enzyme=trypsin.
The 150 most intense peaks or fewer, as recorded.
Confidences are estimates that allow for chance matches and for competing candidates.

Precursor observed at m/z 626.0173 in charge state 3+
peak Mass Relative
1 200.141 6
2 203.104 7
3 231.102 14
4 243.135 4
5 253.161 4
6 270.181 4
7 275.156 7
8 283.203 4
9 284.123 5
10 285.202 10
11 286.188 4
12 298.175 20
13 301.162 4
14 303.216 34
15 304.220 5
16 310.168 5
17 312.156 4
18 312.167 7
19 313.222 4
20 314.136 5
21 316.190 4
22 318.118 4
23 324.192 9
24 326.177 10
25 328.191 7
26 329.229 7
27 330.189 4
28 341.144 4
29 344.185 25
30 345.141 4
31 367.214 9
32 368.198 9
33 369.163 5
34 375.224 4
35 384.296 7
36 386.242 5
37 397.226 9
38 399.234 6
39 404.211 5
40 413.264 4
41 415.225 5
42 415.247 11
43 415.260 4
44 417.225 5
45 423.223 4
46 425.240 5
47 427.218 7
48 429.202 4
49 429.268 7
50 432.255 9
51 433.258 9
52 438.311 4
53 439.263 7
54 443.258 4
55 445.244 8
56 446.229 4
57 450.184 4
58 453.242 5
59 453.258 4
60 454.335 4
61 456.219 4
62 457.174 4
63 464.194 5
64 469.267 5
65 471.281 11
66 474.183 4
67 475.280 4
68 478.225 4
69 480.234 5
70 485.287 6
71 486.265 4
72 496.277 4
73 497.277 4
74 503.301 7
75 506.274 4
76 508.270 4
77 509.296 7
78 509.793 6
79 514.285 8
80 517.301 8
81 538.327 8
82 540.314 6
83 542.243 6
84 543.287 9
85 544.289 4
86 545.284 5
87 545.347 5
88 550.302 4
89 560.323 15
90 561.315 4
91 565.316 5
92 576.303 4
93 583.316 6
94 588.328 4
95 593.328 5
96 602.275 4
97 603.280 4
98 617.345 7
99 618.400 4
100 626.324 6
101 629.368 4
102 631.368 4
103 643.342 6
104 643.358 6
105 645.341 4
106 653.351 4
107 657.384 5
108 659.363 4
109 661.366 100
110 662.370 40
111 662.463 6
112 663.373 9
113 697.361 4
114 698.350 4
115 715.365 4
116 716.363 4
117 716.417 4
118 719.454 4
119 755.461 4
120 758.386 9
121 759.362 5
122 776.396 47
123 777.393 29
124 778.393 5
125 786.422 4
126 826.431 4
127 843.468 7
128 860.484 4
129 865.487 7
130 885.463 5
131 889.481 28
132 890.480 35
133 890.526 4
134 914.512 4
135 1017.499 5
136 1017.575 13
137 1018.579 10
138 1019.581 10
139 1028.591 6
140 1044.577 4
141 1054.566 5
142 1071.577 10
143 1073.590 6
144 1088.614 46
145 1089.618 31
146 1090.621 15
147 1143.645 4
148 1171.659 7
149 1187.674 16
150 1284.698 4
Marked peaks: int(AK) 200.141 | int(EI) 243.135 | y2-NH3 286.188 | y2 303.216 | y2 isotope 304.220 | int(TLT) 316.190 | int(LTE) 344.185 | int(DTGA) 345.141 | y3 432.255 | y8^2 445.244 | y4-H2O 485.287 | y4-NH3 486.265 | y4 503.301 | y9^2 509.296 | y9^2 isotope 509.793 | y5-NH3 543.287 | y5-NH3 isotope 544.289 | y5 560.323 | y6-H2O 643.358 | y6 661.366 | y6 isotope 662.370 | y6 2nd isotope 663.373 | y7-H2O 758.386 | y7-NH3 759.362 | y7 776.396 | y7 isotope 777.393 | y7 2nd isotope 778.393 | y8 889.481 | y9 1017.575 | y9 isotope 1018.579 | y9 2nd isotope 1019.581 | y10-NH3 1071.577 | y10 1088.614 | y10 isotope 1089.618 | y10 2nd isotope 1090.621 | y11 1187.674
Matches:
- MTLTEIVAKIDTGAEKR - near certain, 99%
PTMs: none
Molecular formula: C80H142N22O27S
Monoisotopic mass: 1875.0135 Da
Matched intensity: 48%
Measured neutral mass: 1875.030 Da